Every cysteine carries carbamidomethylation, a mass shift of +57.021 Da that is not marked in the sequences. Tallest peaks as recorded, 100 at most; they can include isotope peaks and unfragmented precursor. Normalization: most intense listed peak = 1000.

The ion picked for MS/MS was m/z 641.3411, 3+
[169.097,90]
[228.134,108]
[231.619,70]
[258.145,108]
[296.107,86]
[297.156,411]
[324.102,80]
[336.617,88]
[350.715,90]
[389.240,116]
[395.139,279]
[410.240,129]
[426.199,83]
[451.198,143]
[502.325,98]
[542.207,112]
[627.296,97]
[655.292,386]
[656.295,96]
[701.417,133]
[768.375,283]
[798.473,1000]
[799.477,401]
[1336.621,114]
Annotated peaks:
* 389.240 = y3
* 502.325 = y4
* 701.417 = y6
* 798.473 = y7
* 324.102 = b2
* 395.139 = b3
* 542.207 = b4
* 655.292 = b5
* 768.375 = b6
* 258.145 = y2-H2O
* 296.107 = a2
* 627.296 = a5
* 169.097 = internal PA
* 228.134 = internal VQ
* 297.156 = internal PAQ
* 410.240 = internal PAQI
* 426.199 = internal QEPA
* 656.295 = b5 13C
* 799.477 = y7 13C
Likeliest peptide: CYAFLLVQEPAQIIEK
Certainty: 0.99
Other contenders: none
PTMs: only the fixed ones
Intensity explained: 89%
Bonds covered: 9 of 15
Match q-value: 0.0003
Taxon: Mus musculus
Measured neutral mass: 1921.001 Da

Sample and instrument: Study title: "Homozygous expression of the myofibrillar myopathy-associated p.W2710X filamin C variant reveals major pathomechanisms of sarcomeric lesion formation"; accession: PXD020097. Sample species: Mus musculus. Sample details: material: soleus muscle fiber sarcoplasm, laser-microdissected; extract: tryptic digest. Peptides were produced with trypsin as the protease. Instrument used: Q Exactive.